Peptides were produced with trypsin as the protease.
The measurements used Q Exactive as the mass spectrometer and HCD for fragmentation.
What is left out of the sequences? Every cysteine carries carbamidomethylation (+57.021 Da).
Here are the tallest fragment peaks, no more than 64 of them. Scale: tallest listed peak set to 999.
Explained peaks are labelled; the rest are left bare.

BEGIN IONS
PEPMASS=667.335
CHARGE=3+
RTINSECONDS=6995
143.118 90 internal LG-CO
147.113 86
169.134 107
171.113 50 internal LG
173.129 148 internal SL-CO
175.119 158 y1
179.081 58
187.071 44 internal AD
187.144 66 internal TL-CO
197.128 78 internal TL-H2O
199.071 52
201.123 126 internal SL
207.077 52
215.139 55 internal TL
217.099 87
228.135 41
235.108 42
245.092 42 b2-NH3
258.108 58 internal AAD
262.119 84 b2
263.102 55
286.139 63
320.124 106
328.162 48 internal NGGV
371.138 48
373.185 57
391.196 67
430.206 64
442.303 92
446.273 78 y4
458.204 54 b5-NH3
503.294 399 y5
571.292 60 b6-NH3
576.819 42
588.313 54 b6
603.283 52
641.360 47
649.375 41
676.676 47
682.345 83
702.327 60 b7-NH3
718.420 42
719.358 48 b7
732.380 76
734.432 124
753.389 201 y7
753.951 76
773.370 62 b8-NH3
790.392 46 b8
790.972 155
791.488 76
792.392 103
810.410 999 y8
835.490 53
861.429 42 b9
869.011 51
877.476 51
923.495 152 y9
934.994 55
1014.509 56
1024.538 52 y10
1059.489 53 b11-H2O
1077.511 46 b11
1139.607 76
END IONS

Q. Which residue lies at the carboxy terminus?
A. Arginine, symbol R.

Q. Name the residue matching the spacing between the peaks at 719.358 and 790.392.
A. Delta = 71.034; match: alanine (A) (residue mass 71.037).

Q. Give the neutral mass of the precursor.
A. The value is 1998.983 Da, the product of (m/z − 1.00728) and 3.

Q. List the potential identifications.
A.
#1 FNGGVLMAADTLGSYGSLAR, very strong

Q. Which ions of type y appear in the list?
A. y1, y4, y5, y7, y8, y9 and y10.

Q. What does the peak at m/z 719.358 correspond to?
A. That's b7 at m/z 719.358, in other words the first 7 residues (FNGGVLM), charge 1+.

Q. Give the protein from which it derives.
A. Proteasome subunit beta (NEMVEDRAFT_v1g167347, A7S7D6), residues 59 to 78.